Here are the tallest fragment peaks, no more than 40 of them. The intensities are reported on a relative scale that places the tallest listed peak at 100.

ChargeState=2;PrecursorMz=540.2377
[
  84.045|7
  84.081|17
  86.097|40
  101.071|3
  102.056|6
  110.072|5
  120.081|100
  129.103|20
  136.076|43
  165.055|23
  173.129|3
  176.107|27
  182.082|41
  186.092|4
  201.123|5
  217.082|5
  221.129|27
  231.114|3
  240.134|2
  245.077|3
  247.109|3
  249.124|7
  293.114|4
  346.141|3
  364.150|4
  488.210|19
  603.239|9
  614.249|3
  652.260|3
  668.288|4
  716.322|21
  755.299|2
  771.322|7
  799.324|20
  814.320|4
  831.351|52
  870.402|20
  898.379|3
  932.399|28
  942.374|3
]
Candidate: FTDYLEEY - 0.85
Modified residues: none
Calculated monoisotopic mass: 1078.4495 Da
Backbone bonds with an ion: 4 of 7
Protein's organism: Homo sapiens
Residues the ladder does not order: Y4-E7
Assigned peaks: 182.082 y_1 | 716.322 y_5 | 831.351 y_6 | 932.399 y_7 | 249.124 b_2 | 364.150 b_3 | 898.379 b_7 | 293.114 y_2-18 | 231.114 b_2-18 | 346.141 b_3-18 | 221.129 a_2 | 217.082 internal TD | 84.045 imm(E-18) | 86.097 imm(L/I) | 102.056 imm(E) | 120.081 imm(F) | 136.076 imm(Y)

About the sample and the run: The biological material was derived from Homo sapiens. Protease digestion: not performed. Instrument of acquisition: orbitrap.